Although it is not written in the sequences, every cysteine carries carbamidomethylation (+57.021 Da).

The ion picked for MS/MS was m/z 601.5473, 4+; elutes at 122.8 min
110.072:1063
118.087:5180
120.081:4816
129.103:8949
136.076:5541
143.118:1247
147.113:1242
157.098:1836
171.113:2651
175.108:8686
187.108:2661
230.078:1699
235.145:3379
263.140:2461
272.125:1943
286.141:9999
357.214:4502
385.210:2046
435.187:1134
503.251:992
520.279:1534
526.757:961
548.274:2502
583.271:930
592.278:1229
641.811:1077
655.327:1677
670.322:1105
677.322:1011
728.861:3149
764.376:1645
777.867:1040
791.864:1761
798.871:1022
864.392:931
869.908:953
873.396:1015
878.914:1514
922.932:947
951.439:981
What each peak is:
y1 118.09
y2 175.11
y13++ 655.33
y14++ 728.86
y15++ 764.38
y17++ 878.91
b2 171.11
b3 286.14
b4 385.21
b5 548.27
y2-H2O 157.10
y17-H2O++ 869.91
a2 143.12
a4 357.21
a5 520.28
ND internal 230.08
VY-CO internal 235.15
VY internal 263.14
GDV internal 272.13
GDVY internal 435.19
H immonium 110.07
F immonium 120.08
Y immonium 136.08
Putative peptide: LGDVYVNDAFGTAHRAHSSMVGV (prob. 0.90)
Modifications: none; Molecular formula: C104H159N31O33S; Calculated monoisotopic mass: 2402.1437 Da; Error: +6.8 ppm; Intensity explained: 72%; Measured neutral mass: 2402.160 Da; Residues whose order the peaks leave open: L1-G2, N7-D8, G11-V21

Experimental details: The sample was sourced from Homo sapiens. Sample conditions: method: Q Exactive, LC-MS/MS. Which fragmentation method? HCD.